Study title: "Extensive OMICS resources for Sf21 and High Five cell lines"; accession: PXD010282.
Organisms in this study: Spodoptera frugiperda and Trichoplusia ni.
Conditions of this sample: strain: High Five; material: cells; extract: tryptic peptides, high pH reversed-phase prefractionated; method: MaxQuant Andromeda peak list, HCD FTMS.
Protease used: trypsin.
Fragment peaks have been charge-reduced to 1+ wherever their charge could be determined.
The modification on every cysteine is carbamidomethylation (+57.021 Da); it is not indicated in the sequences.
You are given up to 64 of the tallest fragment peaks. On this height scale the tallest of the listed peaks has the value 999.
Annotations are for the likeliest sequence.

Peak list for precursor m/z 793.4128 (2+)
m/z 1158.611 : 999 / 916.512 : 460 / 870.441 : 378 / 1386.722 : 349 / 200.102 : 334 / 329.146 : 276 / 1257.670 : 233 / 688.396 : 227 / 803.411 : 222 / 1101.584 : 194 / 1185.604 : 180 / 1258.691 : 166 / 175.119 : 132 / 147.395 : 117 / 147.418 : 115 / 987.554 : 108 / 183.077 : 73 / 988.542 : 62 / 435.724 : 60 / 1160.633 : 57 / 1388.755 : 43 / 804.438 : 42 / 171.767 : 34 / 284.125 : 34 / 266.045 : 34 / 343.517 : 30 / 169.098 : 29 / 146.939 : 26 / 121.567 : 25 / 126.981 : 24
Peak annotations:
- 1158.61: y11
- 916.51: y8
- 1386.72: y13
- 200.10: b2
- 329.15: b3
- 1257.67: y12
- 688.40: y6
- 803.41: y7
- 1101.58: y10
- 175.12: y1
- 987.55: y9
- 183.08: b2-NH3
Best hit: AQEVGNALDSAELLR, very strong, 99%
Mods: none | Elemental formula: C66H112N20O25 | Mass error: +0.2 ppm | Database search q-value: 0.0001 | Protein match: ADP-ribosylation factor-binding protein GGA2 isoform X1 (LOC113501700, A0A7E5WDF8) | Position in protein: 213-227 | Organism: Trichoplusia ni | Neutral mass: 1584.811 Da